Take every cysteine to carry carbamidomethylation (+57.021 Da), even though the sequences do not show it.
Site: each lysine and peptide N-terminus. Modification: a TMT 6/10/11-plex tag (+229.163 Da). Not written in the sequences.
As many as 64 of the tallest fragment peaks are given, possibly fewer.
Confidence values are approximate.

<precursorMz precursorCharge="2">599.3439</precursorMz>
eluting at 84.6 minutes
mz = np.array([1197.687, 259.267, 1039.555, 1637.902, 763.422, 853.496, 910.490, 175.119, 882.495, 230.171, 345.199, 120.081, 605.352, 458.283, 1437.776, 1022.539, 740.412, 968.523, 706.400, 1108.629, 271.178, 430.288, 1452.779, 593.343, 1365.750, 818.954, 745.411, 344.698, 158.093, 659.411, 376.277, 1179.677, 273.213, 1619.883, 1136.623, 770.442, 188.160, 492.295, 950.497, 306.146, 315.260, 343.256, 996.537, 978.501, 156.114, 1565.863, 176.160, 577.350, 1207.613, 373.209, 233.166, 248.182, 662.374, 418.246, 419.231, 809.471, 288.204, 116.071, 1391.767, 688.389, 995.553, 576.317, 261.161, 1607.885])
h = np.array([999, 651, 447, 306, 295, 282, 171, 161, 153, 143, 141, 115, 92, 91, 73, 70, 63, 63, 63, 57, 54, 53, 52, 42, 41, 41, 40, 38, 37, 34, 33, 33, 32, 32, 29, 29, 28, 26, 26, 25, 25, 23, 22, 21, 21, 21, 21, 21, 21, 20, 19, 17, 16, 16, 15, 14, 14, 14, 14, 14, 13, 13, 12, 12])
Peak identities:
mz,ion
175.119,y1
288.204,y2
492.295,y4
593.343,y5
740.412,y6
853.496,y7
345.199,b1
458.283,b2
605.352,b3
706.400,b4
763.422,b5
910.490,b6
158.093,y1-NH3
271.178,y2-NH3
418.246,y3-NH3
576.317,y5-NH3
688.389,b4-H2O
745.411,b5-H2O
430.288,a2
882.495,a6
1197.687,p
306.146,int FTG
419.231,int LFTG
120.081,imm(F)
230.171,cleaved tag
Peptide call: DLFTGFLR
Confidence in the match: firm
Modified residues: only the fixed ones
Elemental formula: C54[13C]4H89N12[15N]O14
Monoisotopic mass: 1196.6756 Da
Error: -2.0 ppm
Matched intensity: 56%
Cleavages seen: 7 of 7
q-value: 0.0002
From protein: Putative sporulation-specific glycosylase YdhD (ydhD, O05495)
Species: Bacillus subtilis
Order taken from the database: none

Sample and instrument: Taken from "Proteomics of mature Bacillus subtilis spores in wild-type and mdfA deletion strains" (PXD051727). Sample origin: Bacillus subtilis PY79. Recorded for this sample: strain: PY79; material: mature spores; extract: high pH reversed-phase peptide fraction; fraction: 7. Cleavage enzyme: trypsin. Acquisition was done on Orbitrap Fusion.